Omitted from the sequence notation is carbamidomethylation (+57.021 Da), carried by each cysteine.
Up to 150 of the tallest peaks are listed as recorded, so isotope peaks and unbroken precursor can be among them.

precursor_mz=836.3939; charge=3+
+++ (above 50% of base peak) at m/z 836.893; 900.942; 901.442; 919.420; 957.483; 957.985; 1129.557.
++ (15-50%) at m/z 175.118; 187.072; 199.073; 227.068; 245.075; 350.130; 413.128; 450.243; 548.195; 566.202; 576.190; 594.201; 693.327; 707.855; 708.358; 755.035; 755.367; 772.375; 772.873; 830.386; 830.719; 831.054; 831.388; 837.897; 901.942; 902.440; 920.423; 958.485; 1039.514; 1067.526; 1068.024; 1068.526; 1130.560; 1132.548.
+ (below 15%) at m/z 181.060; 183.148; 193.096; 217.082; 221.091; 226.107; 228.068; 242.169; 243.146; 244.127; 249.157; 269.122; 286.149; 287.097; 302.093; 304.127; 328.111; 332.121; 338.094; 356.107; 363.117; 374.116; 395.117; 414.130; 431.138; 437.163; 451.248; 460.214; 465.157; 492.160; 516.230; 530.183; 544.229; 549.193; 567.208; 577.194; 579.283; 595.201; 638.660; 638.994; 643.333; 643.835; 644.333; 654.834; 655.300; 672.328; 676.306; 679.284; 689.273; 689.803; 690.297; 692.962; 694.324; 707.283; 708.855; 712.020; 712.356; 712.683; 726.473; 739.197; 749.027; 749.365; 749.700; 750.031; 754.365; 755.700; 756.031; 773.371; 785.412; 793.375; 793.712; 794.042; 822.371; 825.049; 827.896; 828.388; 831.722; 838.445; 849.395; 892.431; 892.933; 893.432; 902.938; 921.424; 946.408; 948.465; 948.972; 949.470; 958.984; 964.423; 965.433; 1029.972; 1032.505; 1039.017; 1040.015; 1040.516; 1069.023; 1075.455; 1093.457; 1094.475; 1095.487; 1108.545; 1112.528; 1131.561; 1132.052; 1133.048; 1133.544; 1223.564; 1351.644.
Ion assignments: 175.12: y1, 187.07: int. EG, 193.10: int. GY-CO, 217.08: a2, 221.09: int. GY, 245.08: b2, 286.15: y2-NH3, 332.12: int. EGY-H2O, 350.13: int. EGY, 356.11: b3-H2O, 374.12: b3, 413.13: b4-H2O, 414.13: b4-H2O isotope, 431.14: b4, 450.24: y3, 451.25: y3 isotope, 460.21: y7++, 465.16: int. DEGY, 516.23: int. KEEE, 544.23: int. EEER, 566.20: a5, 567.21: a5 isotope, 576.19: b5-H2O, 577.19: b5-H2O isotope, 579.28: y4, 594.20: b5, 595.20: b5 isotope, 643.33: y10++, 643.84: y10++ isotope, 644.33: y10++ 2nd isotope, 676.31: y5-NH3, 679.28: a6, 689.27: b6-H2O, 689.80: b11++, 693.33: y5, 694.32: y5 isotope, 707.28: b6, 707.86: y11++, 708.36: y11++ isotope, 708.86: y11++ 2nd isotope, 712.02: y17+++, 712.36: y17+++ isotope, 755.04: y18+++, 755.37: y18+++ isotope, 755.70: y18+++ 2nd isotope, 756.03: y18+++ 3rd isotope, 772.38: y12++, 772.87: y12++ isotope, 773.37: y12++ 2nd isotope, 793.38: y19+++, 793.71: y19+++ isotope, 794.04: y19+++ 2nd isotope, 822.37: y6, 827.90: y13-H2O++, 828.39: y13-NH3++, 830.39: precursor-H2O+++, 830.72: precursor-H2O+++ isotope, 831.05: precursor-H2O+++ 2nd isotope, 831.39: precursor-H2O+++ 3rd isotope, 892.43: y14-NH3++, 892.93: y14-NH3++ isotope, 893.43: y14-NH3++ 2nd isotope, 900.94: y14++, 901.44: y14++ isotope, 901.94: y14++ 2nd isotope, 902.44: y14++ 3rd isotope, 919.42: y7, 920.42: y7 isotope, 921.42: y7 2nd isotope, 946.41: b8-H2O, 948.97: y15-NH3++, 949.47: y15-NH3++ isotope, 957.48: y15++, 957.99: y15++ isotope, 958.49: y15++ 2nd isotope, 958.98: y15++ 3rd isotope, 964.42: b8, 965.43: b8 isotope, 1032.51: y8, 1039.02: y16++, 1039.51: y16++ isotope, 1040.02: y16++ 2nd isotope, 1040.52: y16++ 3rd isotope, 1067.53: y17++, 1068.02: y17++ isotope, 1068.53: y17++ 2nd isotope, 1069.02: y17++ 3rd isotope, 1075.46: b9-H2O, 1093.46: b9, 1094.48: b18-NH3++, 1112.53: y9-NH3, 1129.56: y9, 1130.56: y9 isotope, 1131.56: y9 2nd isotope
Proposed sequence: EDEGYIKEEERPLPENEFQR, probability 99%
Modified residues: none
Calculated monoisotopic mass: 2506.1612 Da
Organism: Mus musculus
Precursor neutral mass: 2506.160 Da

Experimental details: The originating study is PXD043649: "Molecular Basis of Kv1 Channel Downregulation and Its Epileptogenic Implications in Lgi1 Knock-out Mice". The origin of the sample is Mus musculus. Proteolysis: trypsin. The instrument in this experiment was Q Exactive.